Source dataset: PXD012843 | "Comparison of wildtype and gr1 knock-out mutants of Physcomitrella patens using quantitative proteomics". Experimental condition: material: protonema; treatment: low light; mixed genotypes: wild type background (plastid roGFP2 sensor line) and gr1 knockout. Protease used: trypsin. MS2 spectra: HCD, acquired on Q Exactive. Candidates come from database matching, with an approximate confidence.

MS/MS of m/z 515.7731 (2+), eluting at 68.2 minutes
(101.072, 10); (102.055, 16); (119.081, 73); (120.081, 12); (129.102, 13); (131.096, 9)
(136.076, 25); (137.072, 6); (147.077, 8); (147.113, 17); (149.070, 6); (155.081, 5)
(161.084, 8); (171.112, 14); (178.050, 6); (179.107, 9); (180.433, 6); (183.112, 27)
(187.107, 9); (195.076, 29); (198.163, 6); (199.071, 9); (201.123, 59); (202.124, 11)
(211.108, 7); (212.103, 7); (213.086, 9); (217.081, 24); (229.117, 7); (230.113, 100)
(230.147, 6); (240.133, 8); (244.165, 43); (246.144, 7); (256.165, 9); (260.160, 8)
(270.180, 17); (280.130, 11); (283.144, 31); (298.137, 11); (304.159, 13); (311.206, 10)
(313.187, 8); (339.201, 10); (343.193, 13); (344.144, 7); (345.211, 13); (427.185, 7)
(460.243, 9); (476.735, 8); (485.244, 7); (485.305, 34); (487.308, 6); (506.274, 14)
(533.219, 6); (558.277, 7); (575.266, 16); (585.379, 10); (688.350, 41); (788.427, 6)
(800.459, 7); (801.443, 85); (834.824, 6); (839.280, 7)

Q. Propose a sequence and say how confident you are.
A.
1) TQIIDDTPK | 0.99

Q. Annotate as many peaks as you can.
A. y1 = 147.113; y2 = 244.165; y3 = 345.211; y4 = 460.243; y5 = 575.266; y6 = 688.350; b2 = 230.113; b3 = 343.193; y1-H2O = 129.102; b2-H2O = 212.103; b2-NH3 = 213.086; internal-IDD = 344.144; Q immonium = 101.072

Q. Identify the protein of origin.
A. Photosystem II reaction center protein H (psbH, Q6YXN1), residues 3 to 11.

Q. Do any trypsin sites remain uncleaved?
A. Zero missed sites.

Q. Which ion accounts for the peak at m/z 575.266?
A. The ion y5 accounts for m/z 575.266: the last 5 residues (DDTPK), charge 1+.

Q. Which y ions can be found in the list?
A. y1, y2, y3, y4, y5 and y6.